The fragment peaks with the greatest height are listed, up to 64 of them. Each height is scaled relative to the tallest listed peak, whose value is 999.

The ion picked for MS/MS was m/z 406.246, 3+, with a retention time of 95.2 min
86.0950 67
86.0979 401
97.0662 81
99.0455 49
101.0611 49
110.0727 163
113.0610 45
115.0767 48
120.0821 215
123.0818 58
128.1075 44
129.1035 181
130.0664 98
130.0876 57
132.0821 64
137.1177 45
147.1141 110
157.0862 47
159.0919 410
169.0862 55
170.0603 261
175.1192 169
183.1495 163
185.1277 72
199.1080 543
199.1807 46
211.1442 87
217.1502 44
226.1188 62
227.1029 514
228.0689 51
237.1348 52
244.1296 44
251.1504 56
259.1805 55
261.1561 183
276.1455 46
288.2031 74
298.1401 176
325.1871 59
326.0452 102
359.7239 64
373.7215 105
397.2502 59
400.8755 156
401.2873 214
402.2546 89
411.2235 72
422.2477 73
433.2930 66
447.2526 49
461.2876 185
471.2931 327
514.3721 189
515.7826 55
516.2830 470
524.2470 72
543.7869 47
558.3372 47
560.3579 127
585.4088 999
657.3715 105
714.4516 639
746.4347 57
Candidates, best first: {"PLLHVWPINK": 0.99}
Mods: none; Elemental formula: C60H93N15O12; Cleavages seen: 8 of 9; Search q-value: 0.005; Measured neutral mass: 1215.716 Da
Peak labels: imm L/I 86.0950, imm H 110.0727, y1-18 129.1035, y1-17 130.0876, y1 147.1141, imm W 159.0919, a2 183.1495, b2 211.1442, y2-17 244.1296, y2 261.1561, PIN internal 325.1871, b6^2 373.7215, b7^2 422.2477, a4 433.2930, y7^2 447.2526, b4 461.2876, y4 471.2931, b5 560.3579, y5 657.3715, b6 746.4347

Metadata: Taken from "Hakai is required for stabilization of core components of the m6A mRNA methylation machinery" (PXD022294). The sample was sourced from Drosophila melanogaster. Sample conditions: strain: S2R+; material: cells; silac mix: Hakai knockdown (heavy) vs lacZ control knockdown (light), forward. Proteins were subjected to digestion with trypsin. Instrument: Q Exactive Plus (fragmentation by HCD).